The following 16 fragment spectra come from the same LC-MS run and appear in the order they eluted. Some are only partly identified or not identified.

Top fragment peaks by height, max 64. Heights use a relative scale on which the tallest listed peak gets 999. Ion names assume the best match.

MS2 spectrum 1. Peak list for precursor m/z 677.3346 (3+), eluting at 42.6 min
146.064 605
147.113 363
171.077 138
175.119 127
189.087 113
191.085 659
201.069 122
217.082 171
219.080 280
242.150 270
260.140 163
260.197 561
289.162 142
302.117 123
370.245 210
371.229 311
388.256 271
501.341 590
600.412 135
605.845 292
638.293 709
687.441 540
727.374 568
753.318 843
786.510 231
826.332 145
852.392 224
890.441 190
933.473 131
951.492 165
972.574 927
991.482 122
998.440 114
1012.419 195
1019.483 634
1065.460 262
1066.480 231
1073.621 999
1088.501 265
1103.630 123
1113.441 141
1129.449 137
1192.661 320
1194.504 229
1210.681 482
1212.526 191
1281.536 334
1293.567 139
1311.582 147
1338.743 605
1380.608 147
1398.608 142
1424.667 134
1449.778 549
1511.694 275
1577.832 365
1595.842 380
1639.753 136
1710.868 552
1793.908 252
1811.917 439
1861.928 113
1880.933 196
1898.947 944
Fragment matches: {"y1": 147.113, "y2": 260.197, "y3": 388.256, "y4": 501.341, "y5": 600.412, "y6": 687.441, "y7": 786.510, "y9": 972.574, "y10": 1073.621, "y11": 1210.681, "y11++": 605.845, "y13": 1338.743, "y15": 1595.842, "y16": 1710.868, "y17": 1811.917, "y18": 1898.947, "b2": 219.080, "y3-H2O": 370.245, "y3-NH3": 371.229, "y11-H2O": 1192.661, "y14-NH3": 1449.778, "y15-H2O": 1577.832, "y17-H2O": 1793.908, "y18-H2O": 1880.933, "b2-H2O": 201.069, "b3-H2O": 302.117, "a2": 191.085, "int(ST-H2O)": 171.077, "int(ST)": 189.087, "int(TD)": 217.082, "int(LQ)": 242.150}
Putative IDs: {"MSTDEQGAHTGEVSVLQLK": "near certain, 99%"}
Backbone bonds with an ion: 15 of 18
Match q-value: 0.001

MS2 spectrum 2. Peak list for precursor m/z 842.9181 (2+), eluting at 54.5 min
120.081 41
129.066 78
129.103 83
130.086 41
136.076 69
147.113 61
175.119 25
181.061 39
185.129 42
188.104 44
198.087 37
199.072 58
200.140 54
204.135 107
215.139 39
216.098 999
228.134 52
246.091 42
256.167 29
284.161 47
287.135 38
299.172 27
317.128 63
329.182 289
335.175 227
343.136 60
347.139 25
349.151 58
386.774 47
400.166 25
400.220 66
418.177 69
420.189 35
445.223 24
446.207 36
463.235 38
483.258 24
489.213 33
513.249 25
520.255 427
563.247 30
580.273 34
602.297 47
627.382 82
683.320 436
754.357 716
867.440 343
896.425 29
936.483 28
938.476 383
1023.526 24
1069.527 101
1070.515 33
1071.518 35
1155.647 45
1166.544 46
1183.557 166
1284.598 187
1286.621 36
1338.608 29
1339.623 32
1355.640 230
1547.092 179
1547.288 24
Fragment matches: {"y1": 147.113, "y2": 204.135, "y3": 335.175, "y4": 463.235, "y5": 520.255, "y6": 683.320, "y7": 754.357, "y8": 867.440, "y9": 938.476, "y10": 1069.527, "y11": 1183.557, "y12": 1284.598, "y13": 1355.640, "b2": 216.098, "b3": 329.182, "b4": 400.220, "y1-H2O": 129.103, "y1-NH3": 130.086, "y4-H2O": 445.223, "y4-NH3": 446.207, "y11-NH3": 1166.544, "b2-H2O": 198.087, "b2-NH3": 199.072, "b5-H2O": 483.258, "a2": 188.104, "int(IA)": 185.129, "int(NI-CO)": 200.140, "int(NI)": 228.134, "int(NM)": 246.091, "int(AIA)": 256.167, "int(ATN)": 287.135, "int(NIA)": 299.172, "int(NMA)": 317.128, "int(TNM)": 347.139, "int(YGQ)": 349.151, "int(ATNM)": 418.177, "int(AYGQ)": 420.189, "imm(Y)": 136.076}
Putative IDs: {"TNIATNMAIAYGQMGK with an M+1 precursor": "near certain, 99%"}
Backbone bonds with an ion: 14 of 15
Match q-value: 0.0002

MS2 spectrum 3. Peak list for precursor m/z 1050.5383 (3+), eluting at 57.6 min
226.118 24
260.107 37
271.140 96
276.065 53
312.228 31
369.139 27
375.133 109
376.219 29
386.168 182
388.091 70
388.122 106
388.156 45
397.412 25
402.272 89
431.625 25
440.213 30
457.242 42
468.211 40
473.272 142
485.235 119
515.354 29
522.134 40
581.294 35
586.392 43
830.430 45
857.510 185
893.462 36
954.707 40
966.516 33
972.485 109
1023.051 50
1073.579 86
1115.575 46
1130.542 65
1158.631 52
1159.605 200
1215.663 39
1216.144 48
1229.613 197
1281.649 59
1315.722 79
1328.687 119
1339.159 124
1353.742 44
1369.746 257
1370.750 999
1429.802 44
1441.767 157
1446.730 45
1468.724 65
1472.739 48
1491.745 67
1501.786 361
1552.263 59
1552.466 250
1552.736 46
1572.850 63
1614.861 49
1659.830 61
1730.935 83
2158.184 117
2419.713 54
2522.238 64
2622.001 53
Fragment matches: {"y4": 402.272, "y5": 515.354, "y6": 586.392, "y11": 1215.663, "y13": 1429.802, "y18++": 966.516, "y19++": 1023.051, "y20": 2158.184, "y22++": 1158.631, "y23++": 1216.144, "y24++": 1281.649, "y25++": 1339.159, "y27++": 1468.724, "b3": 312.228}
Putative IDs: {"LVVC[Carbamidomethyl]DMDGTLLDDKGSITEEN[Deamidated]KQAIAALK with an M+1 precursor": "likely, 65%", "LVVC[Carbamidomethyl]DMDGTLLDDKGSITEENKQ[Deamidated]AIAALK with an M+1 precursor": "long shot, 20%"}

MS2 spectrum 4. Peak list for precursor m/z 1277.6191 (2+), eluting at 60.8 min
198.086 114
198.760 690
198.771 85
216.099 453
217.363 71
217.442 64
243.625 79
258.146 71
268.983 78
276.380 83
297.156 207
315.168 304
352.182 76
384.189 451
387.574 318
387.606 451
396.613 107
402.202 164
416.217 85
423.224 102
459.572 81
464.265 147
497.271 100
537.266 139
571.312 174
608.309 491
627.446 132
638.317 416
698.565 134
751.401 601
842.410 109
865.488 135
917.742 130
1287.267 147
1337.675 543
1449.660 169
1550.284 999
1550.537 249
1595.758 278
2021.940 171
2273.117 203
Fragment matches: {"y3": 423.224, "y5": 638.317, "y6": 751.401, "y11": 1337.675, "y13": 1595.758, "b2": 216.099, "b3": 315.168, "b4": 402.202, "y2-H2O": 258.146, "y17-H2O": 2021.940, "b2-H2O": 198.086, "b3-H2O": 297.156, "b4-H2O": 384.189, "b5-H2O": 497.271, "int(SINT)": 416.217}
Putative IDs: {"NTVSINTTQEETQEN[Deamidated]ILNTFEK": "likely, 65%", "NTVSINTTQEETQ[Deamidated]ENILNTFEK": "long shot, 20%"}

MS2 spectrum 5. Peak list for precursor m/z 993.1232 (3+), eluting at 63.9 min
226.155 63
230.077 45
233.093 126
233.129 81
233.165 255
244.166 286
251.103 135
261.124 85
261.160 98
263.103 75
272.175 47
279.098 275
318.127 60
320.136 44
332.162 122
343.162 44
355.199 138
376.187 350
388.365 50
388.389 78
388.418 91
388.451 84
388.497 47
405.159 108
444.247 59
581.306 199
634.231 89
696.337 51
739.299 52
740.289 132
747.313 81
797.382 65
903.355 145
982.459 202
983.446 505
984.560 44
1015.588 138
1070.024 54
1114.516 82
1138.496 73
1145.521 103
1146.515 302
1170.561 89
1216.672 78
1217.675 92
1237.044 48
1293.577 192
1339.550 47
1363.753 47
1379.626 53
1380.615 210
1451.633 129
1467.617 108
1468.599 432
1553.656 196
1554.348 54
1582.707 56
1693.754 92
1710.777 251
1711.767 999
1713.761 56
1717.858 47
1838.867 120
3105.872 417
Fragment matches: {"y2": 244.166, "y4": 444.247, "y5": 581.306, "y6": 696.337, "y7": 797.382, "y9": 983.446, "y10": 1146.515, "y11": 1293.577, "y12": 1380.615, "y15": 1711.767, "y18++": 1070.024, "b2": 279.098, "b9": 1138.496, "y2-H2O": 226.155, "y3-H2O": 355.199, "y15-H2O": 1693.754, "a2": 251.103, "int(ND)": 230.077, "int(PY-CO)": 233.129, "int(PY)": 261.124, "int(MW)": 318.127, "int(PYA)": 332.162, "int(DIN)": 343.162, "int(SMW)": 405.159}
Putative IDs: {"YDINDSMWLKPYASFYGETN[Deamidated]HAEPK": "near certain, 99%"}
Backbone bonds with an ion: 13 of 24
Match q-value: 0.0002

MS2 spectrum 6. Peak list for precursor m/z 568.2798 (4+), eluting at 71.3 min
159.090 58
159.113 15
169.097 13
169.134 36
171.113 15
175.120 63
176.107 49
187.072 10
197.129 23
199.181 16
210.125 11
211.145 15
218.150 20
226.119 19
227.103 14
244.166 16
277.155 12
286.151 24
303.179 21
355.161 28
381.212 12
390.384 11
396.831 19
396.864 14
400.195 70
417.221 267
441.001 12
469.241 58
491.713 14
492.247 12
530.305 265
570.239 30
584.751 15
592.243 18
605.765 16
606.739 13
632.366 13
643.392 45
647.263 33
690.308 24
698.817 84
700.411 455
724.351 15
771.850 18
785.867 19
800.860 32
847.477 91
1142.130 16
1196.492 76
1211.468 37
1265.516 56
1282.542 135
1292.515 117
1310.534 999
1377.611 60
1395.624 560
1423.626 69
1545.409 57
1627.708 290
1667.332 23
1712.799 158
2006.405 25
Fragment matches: {"y1": 175.120, "y2": 303.179, "y3": 417.221, "y4": 530.305, "y5": 643.392, "y6": 700.411, "y7": 847.477, "b11": 1196.492, "b12": 1310.534, "b13": 1423.626, "b15": 1627.708, "y2-NH3": 286.151, "y3-NH3": 400.195, "b2-H2O": 169.097, "b12-H2O": 1292.515, "a2": 159.113, "a12": 1282.542, "a13": 1395.624, "int(GL)": 171.113, "int(PQ)": 226.119, "int(PQE)": 355.161}
Putative IDs: {"VSVEGPQEFQGNIFGLINQR with a potassium ion in place of a proton (+37.956 Da) (unlocalised)": "toss-up, 40%"}

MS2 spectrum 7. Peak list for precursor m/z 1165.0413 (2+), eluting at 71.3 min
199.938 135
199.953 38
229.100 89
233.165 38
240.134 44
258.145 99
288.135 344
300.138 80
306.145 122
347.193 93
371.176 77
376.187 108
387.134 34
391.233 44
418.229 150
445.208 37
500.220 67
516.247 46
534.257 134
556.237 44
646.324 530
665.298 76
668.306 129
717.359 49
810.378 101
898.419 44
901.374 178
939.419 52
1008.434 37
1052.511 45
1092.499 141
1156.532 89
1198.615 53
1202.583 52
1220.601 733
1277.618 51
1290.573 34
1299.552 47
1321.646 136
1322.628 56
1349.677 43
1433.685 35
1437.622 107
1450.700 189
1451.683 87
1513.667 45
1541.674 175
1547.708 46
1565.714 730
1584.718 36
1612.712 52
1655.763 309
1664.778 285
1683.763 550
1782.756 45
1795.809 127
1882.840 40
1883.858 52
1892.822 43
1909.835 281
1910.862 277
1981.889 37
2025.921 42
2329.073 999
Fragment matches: {"y3": 347.193, "y4": 418.229, "y6": 646.324, "y7": 717.359, "y9": 939.419, "y10": 1052.511, "y12": 1220.601, "y13": 1321.646, "y14": 1450.700, "y15": 1565.714, "y16": 1664.778, "y17": 1795.809, "y17++": 898.419, "y18": 1910.862, "b3": 306.145, "b5": 534.257, "b6": 665.298, "b9": 1008.434, "b14": 1541.674, "b15": 1612.712, "b16": 1683.763, "y2-H2O": 258.145, "y12-H2O": 1202.583, "y14-NH3": 1433.685, "y15-H2O": 1547.708, "y18-H2O": 1892.822, "b3-H2O": 288.135, "b5-H2O": 516.247, "a15": 1584.718, "a16": 1655.763, "precursor-NH3++": 1156.532, "precursor": 2329.073, "int(PM)": 229.100, "int(AAP)": 240.134, "int(APM)": 300.138, "int(AAPM)": 371.176, "int(FID)": 376.187, "int(PMAAE)": 500.220}
Putative IDs: {"ASFIDMVDETPAIEAAPMAAEK with a sodium ion in place of a proton (+21.982 Da) (unlocalised)": "very likely, 90%"}

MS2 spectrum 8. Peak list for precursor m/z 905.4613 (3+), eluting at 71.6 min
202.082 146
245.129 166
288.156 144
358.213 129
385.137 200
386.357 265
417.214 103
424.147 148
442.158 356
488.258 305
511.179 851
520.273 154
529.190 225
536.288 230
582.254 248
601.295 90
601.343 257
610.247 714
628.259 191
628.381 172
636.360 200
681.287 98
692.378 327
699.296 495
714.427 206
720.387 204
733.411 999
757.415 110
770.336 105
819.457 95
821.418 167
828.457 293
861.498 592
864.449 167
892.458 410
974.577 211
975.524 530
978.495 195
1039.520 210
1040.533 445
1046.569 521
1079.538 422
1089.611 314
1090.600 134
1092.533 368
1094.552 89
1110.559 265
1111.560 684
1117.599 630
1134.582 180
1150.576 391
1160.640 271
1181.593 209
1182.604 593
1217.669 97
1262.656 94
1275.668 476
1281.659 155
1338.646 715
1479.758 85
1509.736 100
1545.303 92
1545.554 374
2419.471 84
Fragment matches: {"y5": 636.360, "y6": 733.411, "y7": 864.449, "y8": 978.495, "y9": 1079.538, "y10": 1150.576, "y12": 1338.646, "b2": 245.129, "b11": 1092.533}
Putative IDs: {"FPFLLAN[Deamidated]GSSGIAVGMATNMPPHNLR with an M+1 precursor": "very likely, 85%"}
Backbone bonds with an ion: 9 of 25

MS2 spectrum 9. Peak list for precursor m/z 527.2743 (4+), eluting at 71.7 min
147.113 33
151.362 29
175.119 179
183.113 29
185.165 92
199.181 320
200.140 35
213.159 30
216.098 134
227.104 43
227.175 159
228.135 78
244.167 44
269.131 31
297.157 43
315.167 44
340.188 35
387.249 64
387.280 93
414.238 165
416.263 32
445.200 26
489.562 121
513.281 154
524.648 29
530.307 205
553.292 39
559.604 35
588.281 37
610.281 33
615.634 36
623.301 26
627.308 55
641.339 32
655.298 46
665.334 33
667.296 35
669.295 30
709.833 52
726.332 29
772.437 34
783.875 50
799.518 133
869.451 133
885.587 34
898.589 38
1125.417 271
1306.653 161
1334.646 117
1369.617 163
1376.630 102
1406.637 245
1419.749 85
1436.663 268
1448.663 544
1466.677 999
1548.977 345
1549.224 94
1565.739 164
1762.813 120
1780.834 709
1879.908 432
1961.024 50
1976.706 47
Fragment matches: no assignments
Putative IDs: no confident match

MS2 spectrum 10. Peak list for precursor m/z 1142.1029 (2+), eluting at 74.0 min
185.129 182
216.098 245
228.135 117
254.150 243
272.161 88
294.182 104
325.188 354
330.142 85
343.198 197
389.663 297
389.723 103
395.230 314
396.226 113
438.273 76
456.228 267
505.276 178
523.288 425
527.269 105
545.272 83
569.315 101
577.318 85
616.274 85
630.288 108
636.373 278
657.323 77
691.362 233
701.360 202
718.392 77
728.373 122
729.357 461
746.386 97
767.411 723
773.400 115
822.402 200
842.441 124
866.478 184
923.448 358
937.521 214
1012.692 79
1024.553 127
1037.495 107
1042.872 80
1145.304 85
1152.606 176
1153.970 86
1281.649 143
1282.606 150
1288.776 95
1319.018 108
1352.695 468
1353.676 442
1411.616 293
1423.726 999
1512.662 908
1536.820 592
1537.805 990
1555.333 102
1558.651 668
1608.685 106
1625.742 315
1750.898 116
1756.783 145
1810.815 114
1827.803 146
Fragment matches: {"y2": 294.182, "y3": 395.230, "y4": 523.288, "y5": 636.373, "y6": 767.411, "y7": 866.478, "y8": 937.521, "y9": 1024.553, "y10": 1152.606, "y11": 1281.649, "y12": 1352.695, "y13": 1423.726, "y14": 1536.820, "b8": 746.386, "y4-H2O": 505.276, "b7-NH3": 630.288, "b8-H2O": 728.373, "b8-NH3": 729.357, "b9-NH3": 842.441, "a8": 718.392, "int(TGG)": 216.098, "int(IQT-H2O)": 325.188, "int(NTGG)": 330.142, "int(IQT)": 343.198}
Putative IDs: {"FGLNTGGVLAAEQSAVMIQTFK with an M+1 precursor": "near certain, 99%"}
Backbone bonds with an ion: 13 of 21
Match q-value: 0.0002

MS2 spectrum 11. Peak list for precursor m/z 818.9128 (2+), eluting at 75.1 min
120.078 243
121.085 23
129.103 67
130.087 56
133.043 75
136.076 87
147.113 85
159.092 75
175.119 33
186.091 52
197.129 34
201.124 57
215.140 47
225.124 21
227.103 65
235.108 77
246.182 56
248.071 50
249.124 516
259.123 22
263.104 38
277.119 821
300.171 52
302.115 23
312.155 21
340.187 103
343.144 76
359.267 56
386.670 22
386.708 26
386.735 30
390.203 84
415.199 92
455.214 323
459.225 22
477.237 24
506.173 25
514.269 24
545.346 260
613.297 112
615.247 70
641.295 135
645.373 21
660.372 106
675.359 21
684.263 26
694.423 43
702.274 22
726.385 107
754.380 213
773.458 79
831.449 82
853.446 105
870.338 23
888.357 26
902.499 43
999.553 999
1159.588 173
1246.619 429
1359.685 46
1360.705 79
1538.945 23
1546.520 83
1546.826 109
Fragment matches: {"y1": 147.113, "y2": 246.182, "y3": 359.267, "y4": 545.346, "y5": 660.372, "y6": 773.458, "y7": 902.499, "y8": 999.553, "y9": 1159.588, "y10": 1246.619, "b2": 277.119, "b3": 390.203, "b4": 477.237, "y1-H2O": 129.103, "y1-NH3": 130.087, "b4-H2O": 459.225, "a2": 249.124, "int(IS)": 201.124, "int(PE)": 227.103, "int(SC[Carbamidomethyl])": 248.071, "int(WL)": 300.171, "int(DW)": 302.115, "int(PEL)": 340.187, "int(LDW)": 415.199, "int(PELD)": 455.214, "int(DWLV)": 514.269, "int(PELDW)": 641.295, "int(PELDWL)": 754.380, "imm(C(cam))": 133.043, "imm(W)": 159.092}
Putative IDs: {"FEISC[Carbamidomethyl]PELDWLVK with an M+1 precursor": "toss-up, 50%", "FEISC[Carbamidomethyl]PELDWIVK with an M+1 precursor": "toss-up, 50%"}
Mass alone cannot separate the I and L versions.

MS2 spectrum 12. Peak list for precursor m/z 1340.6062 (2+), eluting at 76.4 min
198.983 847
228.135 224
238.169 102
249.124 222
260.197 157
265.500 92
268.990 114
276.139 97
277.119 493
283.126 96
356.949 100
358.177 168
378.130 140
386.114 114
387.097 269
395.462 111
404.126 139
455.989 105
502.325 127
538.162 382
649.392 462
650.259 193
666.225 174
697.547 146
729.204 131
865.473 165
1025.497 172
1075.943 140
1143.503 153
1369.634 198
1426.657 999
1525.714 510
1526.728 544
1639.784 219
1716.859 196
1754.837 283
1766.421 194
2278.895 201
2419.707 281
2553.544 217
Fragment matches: {"y2": 260.197, "y4": 502.325, "y5": 649.392, "y7": 865.473, "y8": 1025.497, "y12": 1369.634, "y13": 1426.657, "y14": 1525.714, "b2": 277.119, "y20-H2O++": 1143.503, "b3-H2O": 358.177, "a2": 249.124, "int(DFD)": 378.130, "int(QC[Carbamidomethyl]D)": 404.126, "int(C[Carbamidomethyl]DFD)": 538.162, "y14 13C": 1526.728}
Putative IDs: {"EFVQC[Carbamidomethyl]DFDIVGSDAAC[Carbamidomethyl]TDFEILK with an M+1 precursor": "very likely, 90%"}
Backbone bonds with an ion: 9 of 22
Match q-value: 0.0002

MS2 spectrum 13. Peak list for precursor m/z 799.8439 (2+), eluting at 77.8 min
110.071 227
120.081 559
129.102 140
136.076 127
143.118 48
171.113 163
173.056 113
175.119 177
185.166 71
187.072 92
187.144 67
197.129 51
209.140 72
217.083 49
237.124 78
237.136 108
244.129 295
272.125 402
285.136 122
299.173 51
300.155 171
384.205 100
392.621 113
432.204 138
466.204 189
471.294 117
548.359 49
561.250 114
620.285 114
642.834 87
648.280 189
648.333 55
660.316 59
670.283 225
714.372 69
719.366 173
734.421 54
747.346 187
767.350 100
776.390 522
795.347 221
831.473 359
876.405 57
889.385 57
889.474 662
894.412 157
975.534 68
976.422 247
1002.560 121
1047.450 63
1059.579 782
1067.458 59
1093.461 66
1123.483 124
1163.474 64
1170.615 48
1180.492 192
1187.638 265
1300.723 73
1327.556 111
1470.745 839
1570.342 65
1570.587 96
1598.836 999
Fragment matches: {"y6": 670.283, "y9": 1093.461, "y10": 1180.492, "y11": 1327.556, "b2": 173.056, "b3": 272.125, "y2-H2O": 187.072, "y10-NH3": 1163.474, "a3": 244.129, "int(FHV)": 384.205, "int(FFH)": 432.204, "int(HVND)": 466.204, "int(EFFH)": 561.250, "imm(H)": 110.071, "imm(F)": 120.081}
Putative IDs: {"DGVFSEFFHVNDAD": "likely, 80%"}

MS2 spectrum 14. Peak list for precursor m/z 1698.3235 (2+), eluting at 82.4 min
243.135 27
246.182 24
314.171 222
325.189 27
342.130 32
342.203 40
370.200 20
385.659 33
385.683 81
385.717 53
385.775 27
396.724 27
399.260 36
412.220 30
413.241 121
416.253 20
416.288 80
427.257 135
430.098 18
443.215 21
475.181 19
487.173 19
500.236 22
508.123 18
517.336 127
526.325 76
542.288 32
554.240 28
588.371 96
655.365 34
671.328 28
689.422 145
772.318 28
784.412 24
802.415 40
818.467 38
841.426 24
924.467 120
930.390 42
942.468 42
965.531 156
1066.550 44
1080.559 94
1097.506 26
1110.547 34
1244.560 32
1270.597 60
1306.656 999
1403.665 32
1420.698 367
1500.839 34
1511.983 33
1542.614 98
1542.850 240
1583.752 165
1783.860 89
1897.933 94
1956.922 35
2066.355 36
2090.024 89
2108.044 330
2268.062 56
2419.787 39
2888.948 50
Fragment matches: no assignments
Putative IDs: no confident match

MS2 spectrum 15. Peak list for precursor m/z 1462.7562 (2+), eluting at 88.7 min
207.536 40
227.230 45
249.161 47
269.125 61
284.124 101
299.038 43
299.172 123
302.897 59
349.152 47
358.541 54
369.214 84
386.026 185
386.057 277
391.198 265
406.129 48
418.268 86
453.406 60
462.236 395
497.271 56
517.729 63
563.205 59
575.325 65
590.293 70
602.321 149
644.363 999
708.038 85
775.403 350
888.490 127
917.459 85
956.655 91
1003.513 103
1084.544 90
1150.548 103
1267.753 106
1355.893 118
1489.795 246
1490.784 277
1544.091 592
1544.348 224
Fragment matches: {"y4": 418.268, "y6": 644.363, "y7": 775.403, "y8": 888.490, "y9": 1003.513, "y13": 1489.795, "b3": 391.198, "b4": 462.236, "b5": 575.325, "b11-H2O": 1084.544, "a2": 249.161, "int(PEG)": 284.124, "int(INA)": 299.172, "int(PYLLD)": 602.321}
Putative IDs: {"YINAIAGVNGELSMPYLLDIMPEGITK with an M+2 precursor": "likely, 75%", "YINAIAGVN[Deamidated]GELSMPYLLDIMPEGITK with an M+1 precursor": "long shot, 15%"}
A deamidated peptide is hard to tell from a heavier isotope of the unmodified one.

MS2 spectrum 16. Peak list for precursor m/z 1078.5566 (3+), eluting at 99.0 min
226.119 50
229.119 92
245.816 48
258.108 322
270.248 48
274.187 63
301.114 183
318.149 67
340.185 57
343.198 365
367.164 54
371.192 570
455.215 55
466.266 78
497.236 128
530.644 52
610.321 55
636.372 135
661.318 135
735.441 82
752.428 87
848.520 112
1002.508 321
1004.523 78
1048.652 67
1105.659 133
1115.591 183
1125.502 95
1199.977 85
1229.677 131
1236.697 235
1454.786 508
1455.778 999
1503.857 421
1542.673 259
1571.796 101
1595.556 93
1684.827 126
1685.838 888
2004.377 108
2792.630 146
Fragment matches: {"y4": 466.266, "y6": 636.372, "y7": 735.441, "y8": 848.520, "y10": 1048.652, "y11": 1105.659, "y12": 1236.697, "y15": 1503.857, "y15++": 752.428, "b3": 301.114, "b5-H2O": 497.236, "b6-H2O": 610.321, "b11-NH3": 1125.502, "int(TIQ)": 343.198}
Putative IDs: {"DANLTIQDVDGIAATAC[Carbamidomethyl]PGLMGSLLVGLTFAK with an M+1 precursor": "toss-up, 60%", "DANLTIQ[Deamidated]DVDGIAATAC[Carbamidomethyl]PGLMGSLLVGLTFAK": "long shot, 30%"}
A deamidated peptide is hard to tell from a heavier isotope of the unmodified one.

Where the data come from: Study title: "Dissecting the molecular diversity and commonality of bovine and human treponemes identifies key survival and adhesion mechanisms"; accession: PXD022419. Sample details: organism: Treponema phagedenis; material: cell pellet. The protease here was trypsin. Acquired on Q Exactive.